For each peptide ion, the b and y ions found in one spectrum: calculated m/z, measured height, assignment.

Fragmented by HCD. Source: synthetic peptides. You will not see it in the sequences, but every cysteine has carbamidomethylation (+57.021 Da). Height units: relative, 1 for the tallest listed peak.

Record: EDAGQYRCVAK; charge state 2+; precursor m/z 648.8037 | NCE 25
> 526.769=1.00 = y9 2+
> 147.113=0.14 = y1
> 218.150=0.14 = y2
> 1150.495=0.11 = b10
> 584.282=0.10 = y10 2+
> 1079.458=0.08 = b9
> 491.250=0.05 = y8 2+
> 245.077=0.04 = b2
> 796.413=0.04 = y6
> 540.232=0.03 = b9 2+
> 575.751=0.03 = b10 2+
> 633.350=0.03 = y5
> 316.114=0.02 = b3
> 477.249=0.02 = y4
> 490.698=0.02 = b8 2+
> 981.493=0.02 = y8
> 317.218=0.01 = y3
> 820.358=0.01 = b7
> 980.389=0.01 = b8
> 1052.531=0.01 = y9

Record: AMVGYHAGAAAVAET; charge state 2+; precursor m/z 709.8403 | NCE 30
> 1000.467=1.00 = b11
> 1099.535=0.49 = b12
> 929.430=0.33 = b10
> 500.737=0.31 = b11 2+
> 1170.572=0.29 = b13
> 730.334=0.15 = b7
> 858.393=0.15 = b9
> 120.066=0.12 = y1
> 203.085=0.12 = b2
> 465.219=0.12 = b10 2+
> 249.108=0.10 = y2
> 550.271=0.08 = b12 2+
> 659.297=0.08 = b6
> 320.145=0.06 = y3
> 787.356=0.05 = b8
> 897.442=0.05 = y10
> 419.214=0.03 = y4
> 359.175=0.02 = b4
> 429.700=0.02 = b9 2+
> 1216.596=0.02 = y13

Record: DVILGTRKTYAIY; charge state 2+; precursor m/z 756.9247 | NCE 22
> 666.388=1.00 = b12 2+
> 328.187=0.52 = b3
> 215.103=0.24 = b2
> 699.411=0.17 = y12 2+
> 441.271=0.15 = b4
> 1072.579=0.15 = y9
> 593.335=0.13 = y10 2+
> 609.846=0.13 = b11 2+
> 649.877=0.13 = y11 2+
> 295.165=0.11 = y2
> 529.266=0.07 = y4
> 574.327=0.07 = b10 2+
> 984.584=0.07 = b9
> 1185.663=0.07 = y10
> 182.081=0.06 = y1
> 536.793=0.06 = y9 2+
> 755.441=0.06 = b7
> 883.536=0.06 = b8
> 366.202=0.04 = y3
> 442.272=0.04 = b8 2+
> 498.292=0.04 = b5
> 1218.684=0.04 = b11

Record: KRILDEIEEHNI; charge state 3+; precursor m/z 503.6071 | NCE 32
> 641.289=1.00 = y5
> 755.441=0.94 = b6
> 132.102=0.74 = y1
> 383.204=0.56 = y3
> 313.703=0.55 = b5 2+
> 378.224=0.54 = b6 2+
> 626.398=0.51 = b5
> 632.338=0.46 = b10 2+
> 512.246=0.37 = y4
> 246.145=0.30 = y2
> 511.371=0.27 = b4
> 563.809=0.23 = b9 2+
> 754.373=0.23 = y6
> 434.766=0.22 = b7 2+
> 689.360=0.19 = b11 2+
> 499.287=0.16 = b8 2+
> 377.690=0.14 = y6 2+
> 1126.610=0.13 = b9
> 285.203=0.11 = b2
> 398.287=0.09 = b3
> 883.416=0.09 = y7
> 868.525=0.08 = b7
> 256.189=0.07 = b4 2+
> 997.568=0.05 = b8
> 199.647=0.02 = b3 2+
> 321.148=0.02 = y5 2+

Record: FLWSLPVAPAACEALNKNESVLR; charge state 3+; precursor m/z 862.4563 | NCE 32
> 970.007=1.00 = y18 2+
> 836.428=0.95 = y15 2+
> 871.946=0.46 = y16 2+
> 261.160=0.22 = b2
> 1671.848=0.17 = y15
> 959.527=0.11 = y8
> 534.271=0.10 = b4
> 1432.721=0.10 = y12
> 717.389=0.09 = y6
> 1143.648=0.09 = y10
> 1072.611=0.08 = y9
> 175.119=0.07 = y1
> 447.239=0.07 = b3
> 647.355=0.07 = b5
> 1026.549=0.07 = y19 2+
> 474.303=0.06 = y4
> 1272.691=0.06 = y11
> 845.484=0.05 = y7
> 921.481=0.05 = y17 2+
> 1503.758=0.05 = y13
> 603.346=0.04 = y5
> 752.383=0.04 = y13 2+
> 787.901=0.04 = y14 2+
> 1070.065=0.04 = y20 2+
> 716.864=0.03 = y12 2+
> 1742.885=0.03 = y16
> 288.203=0.02 = y2
> 1163.105=0.02 = y21 2+
> 1574.796=0.02 = y14
> 387.271=0.01 = y3

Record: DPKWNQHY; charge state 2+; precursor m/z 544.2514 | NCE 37
> 319.140=1.00 = y2
> 747.321=0.92 = y5
> 182.081=0.49 = y1
> 875.416=0.42 = y6
> 486.738=0.39 = y7 2+
> 561.242=0.32 = y4
> 438.212=0.28 = y6 2+
> 213.087=0.17 = b2
> 341.182=0.11 = b3
> 321.156=0.10 = b5 2+
> 447.199=0.10 = y3
> 527.261=0.07 = b4
> 264.134=0.04 = b4 2+

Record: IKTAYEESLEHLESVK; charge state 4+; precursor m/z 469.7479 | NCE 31
> 521.282=1.00 = y9 2+
> 147.113=0.61 = y1
> 712.399=0.48 = y6
> 841.441=0.38 = y7
> 585.804=0.37 = y10 2+
> 421.224=0.36 = y7 2+
> 577.293=0.36 = b15 3+
> 575.340=0.32 = y5
> 356.703=0.28 = y6 2+
> 462.256=0.24 = y4
> 477.766=0.24 = y8 2+
> 333.213=0.22 = y3
> 588.300=0.21 = y15 3+
> 650.325=0.17 = y11 2+
> 242.186=0.11 = b2
> 706.377=0.11 = b6
> 817.899=0.10 = y14 2+
> 246.181=0.09 = y2
> 731.857=0.09 = y12 2+
> 954.525=0.09 = y8
> 1041.557=0.09 = y9
> 767.375=0.08 = y13 2+
> 414.271=0.06 = b4
> 651.322=0.06 = b11 2+
> 353.692=0.05 = b6 2+

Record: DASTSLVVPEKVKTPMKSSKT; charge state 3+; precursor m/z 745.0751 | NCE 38
> 187.071=1.00 = b2
> 730.911=0.77 = y13 2+
> 778.413=0.60 = y7
> 274.103=0.34 = b3
> 879.460=0.31 = y8
> 780.445=0.29 = y14 2+
> 1007.555=0.23 = y9
> 248.160=0.19 = y2
> 550.320=0.19 = y5
> 422.225=0.16 = y4
> 1106.624=0.15 = y10
> 1460.814=0.13 = y13
> 617.863=0.11 = y11 2+
> 120.066=0.08 = y1
> 930.037=0.08 = y17 2+
> 575.267=0.06 = b6
> 886.521=0.06 = y16 2+
> 1234.719=0.06 = y11
> 682.384=0.05 = y12 2+
> 829.979=0.05 = y15 2+
> 375.151=0.03 = b4
> 389.710=0.03 = y7 2+
> 462.183=0.03 = b5
> 681.360=0.03 = y6

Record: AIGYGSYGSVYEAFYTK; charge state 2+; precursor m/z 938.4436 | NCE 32
> 1164.557=1.00 = y10
> 242.150=0.78 = b3
> 921.435=0.78 = y7
> 1471.674=0.68 = y13
> 629.329=0.65 = y5
> 185.128=0.60 = b2
> 411.224=0.55 = y3
> 558.292=0.50 = y4
> 1327.620=0.46 = y11
> 248.160=0.42 = y2
> 758.372=0.38 = y6
> 1107.536=0.28 = y9
> 1414.652=0.27 = y12
> 1020.504=0.24 = y8
> 147.113=0.19 = y1
> 1691.759=0.19 = y15
> 1634.737=0.07 = y14
> 405.213=0.04 = b4

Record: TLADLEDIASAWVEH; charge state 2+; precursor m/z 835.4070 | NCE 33
> 215.139=1.00 = b2
> 156.077=0.44 = y1
> 401.203=0.39 = b4
> 285.119=0.36 = y2
> 384.188=0.33 = y3
> 570.267=0.24 = y4
> 799.373=0.21 = y7
> 728.336=0.17 = y6
> 286.176=0.15 = b3
> 1027.484=0.12 = y9
> 1156.527=0.11 = y10
> 641.304=0.10 = y5
> 912.457=0.08 = y8
> 514.287=0.07 = b5
> 758.357=0.05 = b7
> 1384.638=0.05 = y12
> 1455.675=0.05 = y13
> 1269.611=0.04 = y11
> 643.330=0.02 = b6

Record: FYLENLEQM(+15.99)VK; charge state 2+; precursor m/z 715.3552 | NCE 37
> 311.139=1.00 = b2
> 393.217=0.31 = y3
> 650.318=0.22 = y5
> 147.113=0.17 = y1
> 521.275=0.17 = y4
> 877.445=0.14 = y7
> 246.181=0.13 = y2
> 1006.487=0.10 = y8
> 763.402=0.09 = y6
> 424.223=0.07 = b3
> 1119.571=0.07 = y9
> 553.266=0.03 = b4
> 780.393=0.01 = b6

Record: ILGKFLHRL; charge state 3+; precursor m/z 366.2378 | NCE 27
> 435.769=1.00 = y7 2+
> 492.311=1.00 = y8 2+
> 685.414=0.65 = y5
> 538.346=0.35 = y4
> 425.262=0.30 = y3
> 288.203=0.25 = y2
> 407.258=0.18 = y6 2+
> 343.211=0.07 = y5 2+
> 870.531=0.06 = y7
> 227.175=0.05 = b2
> 483.306=0.03 = b8 2+
> 559.360=0.03 = b5
> 132.102=0.02 = y1
> 813.509=0.02 = y6
> 213.135=0.01 = y3 2+